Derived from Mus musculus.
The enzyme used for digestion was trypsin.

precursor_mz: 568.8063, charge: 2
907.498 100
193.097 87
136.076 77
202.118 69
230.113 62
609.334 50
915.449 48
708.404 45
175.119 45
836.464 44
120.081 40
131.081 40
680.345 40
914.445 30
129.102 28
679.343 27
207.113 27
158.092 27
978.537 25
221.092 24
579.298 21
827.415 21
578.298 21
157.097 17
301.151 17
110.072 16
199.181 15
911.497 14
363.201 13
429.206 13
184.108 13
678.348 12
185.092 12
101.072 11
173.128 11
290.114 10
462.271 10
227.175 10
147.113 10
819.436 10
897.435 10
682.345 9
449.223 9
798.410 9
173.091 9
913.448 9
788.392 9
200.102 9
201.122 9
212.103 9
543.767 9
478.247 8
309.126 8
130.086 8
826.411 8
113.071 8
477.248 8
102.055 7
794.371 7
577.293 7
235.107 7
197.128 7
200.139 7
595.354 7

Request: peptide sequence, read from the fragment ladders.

Taking the precursor at m/z 568.8063 with its charge of 2+, we get a neutral mass of 1135.598 Da.

With water plus a proton (19.018) as the starting point, the y ladder from the C-terminus reads:
y1 175.119: +156.101 = R
y3 363.201: +188.082 = perhaps S + T (order unknown)
y4 462.271: +99.070 = V
y5 609.334: +147.063 = F
y6 708.404: +99.070 = V
y7 836.464: +128.060 = Q
y8 907.498: +71.034 = A
y9 978.537: +71.039 = A
Difference between MH+ and the last y ion: 158.07 = T with the terminal +57.02

Series: b; read from: N-terminus; start: a proton (1.007):
b2 230.113: +229.106 = perhaps Q + T (order unknown)
b3 301.151: +71.038 = A
b4 429.206: +128.055 = Q

These singly charged ions give only part of the sequence: (+57.02)-TAAQVFV(188.082 Da)R.

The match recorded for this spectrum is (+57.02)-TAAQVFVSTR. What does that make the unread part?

188.082: ST, 188.080 by calculation
Whole peptide: calculated 1135.599 Da, measured 1135.598.

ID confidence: highly likely, 85%
Peak labels:
m/z 907.498: y8
m/z 202.118: a2
m/z 230.113: b2
m/z 609.334: y5
m/z 708.404: y6
m/z 175.119: y1
m/z 836.464: y7
m/z 120.081: imm F
m/z 131.081: a1
m/z 158.092: y1-NH3
m/z 978.537: y9
m/z 301.151: b3
m/z 363.201: y3
m/z 429.206: b4
m/z 101.072: imm Q
m/z 462.271: y4
m/z 819.436: y7-NH3
m/z 200.102: internal AQ
m/z 212.103: b2-H2O